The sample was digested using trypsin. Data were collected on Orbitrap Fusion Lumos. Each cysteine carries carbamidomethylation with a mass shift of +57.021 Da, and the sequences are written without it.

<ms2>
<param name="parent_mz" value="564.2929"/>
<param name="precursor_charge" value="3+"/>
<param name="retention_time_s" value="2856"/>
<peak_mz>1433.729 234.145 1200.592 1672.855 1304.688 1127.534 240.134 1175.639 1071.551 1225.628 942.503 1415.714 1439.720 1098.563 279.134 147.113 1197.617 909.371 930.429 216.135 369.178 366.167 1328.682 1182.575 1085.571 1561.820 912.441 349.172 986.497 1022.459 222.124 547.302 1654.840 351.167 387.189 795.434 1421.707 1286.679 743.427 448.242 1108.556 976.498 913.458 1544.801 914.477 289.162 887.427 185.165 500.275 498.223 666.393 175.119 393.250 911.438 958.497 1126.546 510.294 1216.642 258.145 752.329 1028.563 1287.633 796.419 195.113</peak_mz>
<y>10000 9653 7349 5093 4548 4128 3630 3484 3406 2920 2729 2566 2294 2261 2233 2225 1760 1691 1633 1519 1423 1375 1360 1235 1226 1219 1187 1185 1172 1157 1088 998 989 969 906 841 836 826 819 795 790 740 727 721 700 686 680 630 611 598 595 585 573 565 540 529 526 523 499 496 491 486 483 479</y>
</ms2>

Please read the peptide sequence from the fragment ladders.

Converting the precursor at m/z 564.2929 (3+) to neutral mass gives 1689.857 Da.

y series read C-terminus first; origin at water plus a proton (19.018):
y1 147.113: +128.095 = K
y2 234.145: +87.032 = S
y3 349.172: +115.027 = D
y4 448.242: +99.070 = V
y5 547.302: +99.060 = V
y7 743.427: +196.125 = a gap that fits P + V (order open)
y9 1028.563: +285.136 = a gap that fits E + R, or V + W (order open)
y10 1175.639: +147.076 = F
y11 1304.688: +129.049 = E
y12 1433.729: +129.041 = E
y13 1561.820: +128.091 = K
Last y -> MH+ (whole peptide): 129.04 = E

b ions: N-terminus first, starting mass one proton (1.007):
b2 258.145: +257.138 = a gap that fits E + K, or R + T (order open)
b3 387.189: +129.044 = E

Putting the steps together: EKEEF{285.136}{196.125}VVDSK. This is not a full sequence.

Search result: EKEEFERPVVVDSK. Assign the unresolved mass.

285.136: ER, 285.144 by calculation
196.125: PV, 196.121 by calculation
The peptide's calculated mass is 1689.857 Da.

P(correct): 99%
Identified fragments: 147.11 is y1, 234.15 is y2, 349.17 is y3, 448.24 is y4, 547.30 is y5, 743.43 is y7, 1028.56 is y9, 1175.64 is y10, 1304.69 is y11, 1433.73 is y12, 1561.82 is y13, 258.15 is b2, 387.19 is b3, 216.14 is y2-H2O, 1286.68 is y11-H2O, 1415.71 is y12-H2O, 1544.80 is y13-NH3, 240.13 is b2-H2O, 369.18 is b3-H2O, 498.22 is b4-H2O, 930.43 is b7-H2O, 1126.55 is b9-H2O, 1127.53 is b9-NH3, 1225.63 is b10-H2O, 1439.72 is b12-H2O, 510.29 is int. PVVVD